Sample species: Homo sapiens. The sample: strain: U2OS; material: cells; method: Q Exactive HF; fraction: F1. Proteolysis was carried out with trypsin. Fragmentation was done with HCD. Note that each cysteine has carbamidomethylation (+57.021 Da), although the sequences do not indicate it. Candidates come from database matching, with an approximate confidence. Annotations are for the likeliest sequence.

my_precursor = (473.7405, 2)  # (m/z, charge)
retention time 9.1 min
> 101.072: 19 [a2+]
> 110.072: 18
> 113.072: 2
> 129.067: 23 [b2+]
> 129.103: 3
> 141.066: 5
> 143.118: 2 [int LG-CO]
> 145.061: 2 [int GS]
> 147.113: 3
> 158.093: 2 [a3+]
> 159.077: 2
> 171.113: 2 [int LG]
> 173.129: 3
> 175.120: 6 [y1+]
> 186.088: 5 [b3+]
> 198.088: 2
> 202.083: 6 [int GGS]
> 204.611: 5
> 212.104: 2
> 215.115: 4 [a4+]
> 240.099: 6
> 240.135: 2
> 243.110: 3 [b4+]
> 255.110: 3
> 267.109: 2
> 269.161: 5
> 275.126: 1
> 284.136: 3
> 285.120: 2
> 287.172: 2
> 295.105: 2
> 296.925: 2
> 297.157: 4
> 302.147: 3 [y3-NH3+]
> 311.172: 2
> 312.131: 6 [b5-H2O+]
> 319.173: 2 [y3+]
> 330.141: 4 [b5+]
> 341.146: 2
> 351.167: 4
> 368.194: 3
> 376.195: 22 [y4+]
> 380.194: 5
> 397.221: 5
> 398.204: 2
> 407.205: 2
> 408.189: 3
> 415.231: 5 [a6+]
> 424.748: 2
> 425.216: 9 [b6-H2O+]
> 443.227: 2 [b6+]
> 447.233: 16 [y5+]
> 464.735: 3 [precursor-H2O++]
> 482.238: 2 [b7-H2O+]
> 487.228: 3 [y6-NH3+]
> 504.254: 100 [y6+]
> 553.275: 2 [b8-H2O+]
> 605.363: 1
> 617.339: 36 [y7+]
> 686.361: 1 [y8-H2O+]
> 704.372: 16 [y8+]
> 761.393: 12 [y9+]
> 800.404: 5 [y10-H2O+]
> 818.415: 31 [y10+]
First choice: GAGGSLGAGGSR (confident, 99%)
Modifications: none | Molecular formula: C36H63N15O15 | Calculated mass: 945.4628 Da | Mass error: +3.8 ppm | Intensity explained: 77% | Cleavages seen: 9 of 11 | Protein match: Zinc finger and BTB domain-containing protein 12 (ZBTB12, Q9Y330) | Protein positions: 306-317 | Organism: Homo sapiens | Precursor neutral mass: 945.466 Da